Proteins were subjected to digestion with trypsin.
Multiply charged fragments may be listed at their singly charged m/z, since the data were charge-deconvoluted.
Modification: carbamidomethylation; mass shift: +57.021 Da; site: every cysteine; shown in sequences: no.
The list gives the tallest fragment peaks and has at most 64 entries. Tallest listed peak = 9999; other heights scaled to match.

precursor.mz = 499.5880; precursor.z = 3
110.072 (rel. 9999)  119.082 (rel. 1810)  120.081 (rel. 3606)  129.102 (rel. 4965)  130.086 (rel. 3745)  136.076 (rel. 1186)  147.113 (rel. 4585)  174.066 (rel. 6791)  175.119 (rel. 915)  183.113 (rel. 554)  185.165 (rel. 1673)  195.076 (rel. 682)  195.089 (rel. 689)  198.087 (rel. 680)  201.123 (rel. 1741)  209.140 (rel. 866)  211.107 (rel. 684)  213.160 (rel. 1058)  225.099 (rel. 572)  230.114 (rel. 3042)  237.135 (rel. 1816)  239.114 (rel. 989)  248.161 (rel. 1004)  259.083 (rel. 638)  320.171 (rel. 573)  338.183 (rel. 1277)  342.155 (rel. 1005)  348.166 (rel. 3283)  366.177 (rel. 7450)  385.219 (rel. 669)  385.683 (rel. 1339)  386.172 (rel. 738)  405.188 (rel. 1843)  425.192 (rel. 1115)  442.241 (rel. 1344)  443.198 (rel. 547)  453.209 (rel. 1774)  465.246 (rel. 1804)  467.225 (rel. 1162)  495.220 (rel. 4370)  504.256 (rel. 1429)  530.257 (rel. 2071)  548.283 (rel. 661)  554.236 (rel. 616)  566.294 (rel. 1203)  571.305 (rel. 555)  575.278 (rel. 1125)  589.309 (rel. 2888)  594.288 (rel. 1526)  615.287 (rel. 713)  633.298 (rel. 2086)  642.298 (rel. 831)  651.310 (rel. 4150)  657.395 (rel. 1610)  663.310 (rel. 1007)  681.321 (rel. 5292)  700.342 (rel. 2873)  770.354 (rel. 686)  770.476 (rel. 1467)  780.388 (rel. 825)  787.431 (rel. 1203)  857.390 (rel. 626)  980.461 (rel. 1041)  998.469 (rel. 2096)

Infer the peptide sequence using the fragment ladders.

The precursor at m/z 499.5880 with charge 3+ has a neutral mass of 1495.742 Da.

Reading the y ions from the C-terminus, with water plus a proton (19.018) as the start:
y1 147.113: +128.095 = K
y2 248.161: +101.048 = T
y3 385.219: +137.058 = H
y4 442.241: +57.022 = G
y5 589.309: +147.068 = F
MH+ minus the last y ion: 907.44 = a gap (residues unknown)

In the b series, reading runs from the N-terminus and begins at a proton (1.007):
b(n) 366.177: +365.170 = a gap (residues unknown)
b(n) 465.246: +99.069 = V
b(n) 566.294: +101.048 = T
b(n) 681.321: +115.027 = D
b(n) 780.388: +99.067 = V

b 780.388 plus y 589.309 differs from the neutral mass plus two protons by 128.06 = Q

From these steps alone: [gap 365.170]VTDVQFGHTK.

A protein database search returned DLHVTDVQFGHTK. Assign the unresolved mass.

DLH weighs 365.170, for the gap of 365.170.
The peptide's calculated mass is 1495.742 Da.

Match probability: 99%
Peak annotations: [(147.113, "y1"), (248.161, "y2"), (385.219, "y3"), (442.241, "y4"), (589.309, "y5"), (366.177, "b3"), (465.246, "b4"), (566.294, "b5"), (681.321, "b6"), (780.388, "b7"), (129.102, "y1-H2O"), (130.086, "y1-NH3"), (571.305, "y5-H2O"), (700.342, "y6-NH3"), (211.107, "b2-H2O"), (348.166, "b3-H2O"), (548.283, "b5-H2O"), (663.310, "b6-H2O"), (201.123, "a2"), (338.183, "a3"), (195.089, "internal GH"), (209.140, "internal HV-CO"), (237.135, "internal HV"), (239.114, "internal HT"), (342.155, "internal FGH"), (453.209, "internal HVTD"), (110.072, "imm(H)"), (120.081, "imm(F)")]